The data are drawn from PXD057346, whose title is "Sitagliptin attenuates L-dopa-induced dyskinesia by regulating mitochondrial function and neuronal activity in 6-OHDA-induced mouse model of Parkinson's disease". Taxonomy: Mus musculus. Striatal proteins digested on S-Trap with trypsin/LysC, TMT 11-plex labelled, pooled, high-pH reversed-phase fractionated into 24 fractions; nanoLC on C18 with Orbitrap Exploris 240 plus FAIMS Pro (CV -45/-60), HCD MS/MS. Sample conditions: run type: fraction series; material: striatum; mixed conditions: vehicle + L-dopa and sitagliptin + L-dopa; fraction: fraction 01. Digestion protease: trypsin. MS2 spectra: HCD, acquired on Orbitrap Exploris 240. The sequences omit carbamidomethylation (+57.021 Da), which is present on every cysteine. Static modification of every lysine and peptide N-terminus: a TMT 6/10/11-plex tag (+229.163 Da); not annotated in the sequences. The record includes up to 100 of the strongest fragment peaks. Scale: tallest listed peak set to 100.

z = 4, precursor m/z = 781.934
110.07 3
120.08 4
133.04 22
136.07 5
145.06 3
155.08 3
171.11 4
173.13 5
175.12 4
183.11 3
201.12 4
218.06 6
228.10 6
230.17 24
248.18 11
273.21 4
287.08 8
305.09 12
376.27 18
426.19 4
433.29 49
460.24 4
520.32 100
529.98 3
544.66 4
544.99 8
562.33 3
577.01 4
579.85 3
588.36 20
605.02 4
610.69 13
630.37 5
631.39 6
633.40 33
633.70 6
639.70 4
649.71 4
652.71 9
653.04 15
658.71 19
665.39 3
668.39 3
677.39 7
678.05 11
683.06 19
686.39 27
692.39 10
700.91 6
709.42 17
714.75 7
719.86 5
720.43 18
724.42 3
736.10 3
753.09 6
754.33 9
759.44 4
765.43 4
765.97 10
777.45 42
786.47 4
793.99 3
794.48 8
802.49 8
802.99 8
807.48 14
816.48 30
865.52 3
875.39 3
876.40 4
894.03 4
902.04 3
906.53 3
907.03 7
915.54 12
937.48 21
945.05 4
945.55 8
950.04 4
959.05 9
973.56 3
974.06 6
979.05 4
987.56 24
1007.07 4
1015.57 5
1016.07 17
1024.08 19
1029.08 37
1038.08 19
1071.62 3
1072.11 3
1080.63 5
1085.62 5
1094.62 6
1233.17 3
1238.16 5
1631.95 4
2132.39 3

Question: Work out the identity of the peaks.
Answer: 376.27 [y1 +K], 433.29 [y2 +G], 520.32 [y3 +S], 633.40 [y4 +L], 720.43 [y5 +S], 777.45 [y6 +G], 937.48 [y7 +C], 588.36 [b6(2+)], 709.42 [b8(2+) +LE], 765.97 [b9(2+) +L], 1631.95 [b10 +T], 816.48 [b10(2+)], 544.66 [b10(3+)], 577.01 [b11(3+) +P], 915.54 [b12(2+) +T], 610.69 [b12(3+)], 959.05 [b13(2+) +S], 639.70 [b13(3+)], 987.56 [b14(2+) +G], 658.71 [b14(3+)], 1038.08 [b15(2+) +T], 692.39 [b15(3+)], 1094.62 [b16(2+) +L], 759.44 [y6-H2O], 460.24 [y7-H2O(2+)], 579.85 [b6-NH3(2+)], 700.91 [b8-NH3(2+)], 807.48 [b10-H2O(2+)], 906.53 [b12-H2O(2+)], 950.04 [b13-H2O(2+)], 979.05 [b14-NH3(2+)], 1029.08 [b15-H2O(2+)], 1085.62 [b16-H2O(2+)], 1238.16 [b19-NH3(2+)], 273.21 [a1], 145.06 [internal SG], 173.13 [internal SL-CO], 183.11 [internal SL-H2O], 201.12 [internal SL], 218.06 [internal CG], 287.08 [internal CGS-H2O], 305.09 [internal CGS], 120.08 [immonium F], 133.04 [immonium C(cam)], 230.17 [whole tag], 544.99 [b10(3+) iso1], 907.03 [b12-H2O(2+) iso1]

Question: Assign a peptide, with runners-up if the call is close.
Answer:
1. AFVKRDLELTPTSGTLCGSLSGK (prob. 99%)